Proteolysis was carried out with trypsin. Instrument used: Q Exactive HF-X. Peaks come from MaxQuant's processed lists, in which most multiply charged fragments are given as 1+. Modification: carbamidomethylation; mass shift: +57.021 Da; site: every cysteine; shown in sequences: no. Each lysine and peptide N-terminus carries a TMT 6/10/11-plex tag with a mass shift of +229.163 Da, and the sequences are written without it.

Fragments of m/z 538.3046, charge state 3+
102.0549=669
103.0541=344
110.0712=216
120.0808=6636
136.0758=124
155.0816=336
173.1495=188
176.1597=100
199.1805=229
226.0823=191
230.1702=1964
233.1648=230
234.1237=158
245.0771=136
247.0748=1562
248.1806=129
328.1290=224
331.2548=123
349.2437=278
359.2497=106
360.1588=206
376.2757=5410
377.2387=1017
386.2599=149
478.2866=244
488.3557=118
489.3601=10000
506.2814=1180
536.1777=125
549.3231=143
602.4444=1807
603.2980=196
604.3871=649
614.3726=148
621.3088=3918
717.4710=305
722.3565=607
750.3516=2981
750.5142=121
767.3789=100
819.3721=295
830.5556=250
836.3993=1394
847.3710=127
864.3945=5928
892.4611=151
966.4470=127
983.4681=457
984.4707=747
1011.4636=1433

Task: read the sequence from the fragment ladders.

The 3+ precursor ion, m/z 538.3046, has neutral mass 1611.892 Da.

y series from the C-terminal end, starting value H2O + H+ (19.018):
y1 376.2757: +357.2579 = K(+229.16)
y2 489.3601: +113.0844 = L/I
y3 602.4444: +113.0843 = L/I
Step from the last y ion to MH+: 1010.45 = a stretch of undetermined residues

b ions, from the N-terminus, starting at a proton (1.007):
b1 377.2387: +376.2314 = F with the terminal +229.16
b2 506.2814: +129.0427 = E
b3 621.3088: +115.0274 = D
b4 750.3516: +129.0428 = E
b5 864.3945: +114.0429 = N
b6 1011.4636: +147.0691 = F
The gap from the last b ion to the whole peptide (MH+, less water) is 583.43, which corresponds to a stretch of undetermined residues

FEDENFILK, calculated mass 1611.891 Da, is the peptide that was matched. Caveat: nothing in these steps tells L from I.

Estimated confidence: confident
Fragment matches:
mz,ion
376.28,y1 +K
489.36,y2 +L
602.44,y3 +I
377.24,b1 +F
506.28,b2 +E
621.31,b3 +D
750.35,b4 +E
864.39,b5 +N
1011.46,b6 +F
359.25,y1-NH3
603.30,b3-H2O
847.37,b5-NH3
349.24,a1
478.29,a2
722.36,a4
836.40,a5
983.47,a6
245.08,int ED
102.05,Imm-E
120.08,Imm-F
230.17,whole tag